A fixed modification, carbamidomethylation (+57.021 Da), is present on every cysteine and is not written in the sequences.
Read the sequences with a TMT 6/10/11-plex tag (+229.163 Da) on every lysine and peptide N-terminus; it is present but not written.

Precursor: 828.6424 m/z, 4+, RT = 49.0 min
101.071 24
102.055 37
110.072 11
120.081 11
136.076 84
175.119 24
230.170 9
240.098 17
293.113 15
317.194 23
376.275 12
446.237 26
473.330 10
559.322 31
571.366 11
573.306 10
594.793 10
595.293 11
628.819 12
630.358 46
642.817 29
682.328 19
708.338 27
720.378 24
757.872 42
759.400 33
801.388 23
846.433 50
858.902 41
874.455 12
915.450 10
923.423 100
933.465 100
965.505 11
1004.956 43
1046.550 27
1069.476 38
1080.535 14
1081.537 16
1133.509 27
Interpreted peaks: Q immonium (101.071); E immonium (102.055); H immonium (110.072); F immonium (120.081); Y immonium (136.076); y1 (175.119); whole tag (230.170); EY internal (293.113); y3 (317.194); y4 (446.237); y5 (559.322); b3 (573.306); y6 (630.358); b9^2 (642.817); b10^2 (708.338); b4 (720.378); b11^2 (757.872); y7 (759.400); b12^2 (801.388); y8 (846.433); b13^2 (858.902); y9-18 (915.450); b14^2 (923.423); y9 (933.465); b15^2 (1004.956); y10 (1046.550); b16^2 (1069.476); b17^2 (1133.509)
Sequence: VDEFPLCGHMVSDEYEQLSSEALEAAR
P(correct): 0.99
Mods: only the fixed ones | Elemental formula: C139[13C]4H220N35[15N]O50S2 | Theoretical neutral mass: 3310.5325 Da | Precursor mass error: +2.4 ppm | Cleavages seen: 19 of 26 | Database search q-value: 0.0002

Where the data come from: Sample: Rattus norvegicus. The study asks how gonadotropin-releasing hormone (GnRH) stimulation changes protein abundance and protein phosphorylation in the rat adenohypophysis, in relation to FSH synthesis and secretion. Male rats received a GnRH analog (gonadorelin) or served as negative controls, three pooled replicates per group. Samples were TMT-labelled, combined, fractionated by high-pH HPLC and analysed for the proteome and an IMAC-enriched phosphoproteome. Sample conditions: material: adenohypophysis; multiplexed conditions: negative control and GnRH (gonadorelin) treated. Enzymatic digestion was performed using trypsin. Precursors were fragmented using HCD; instrument: Q Exactive HF.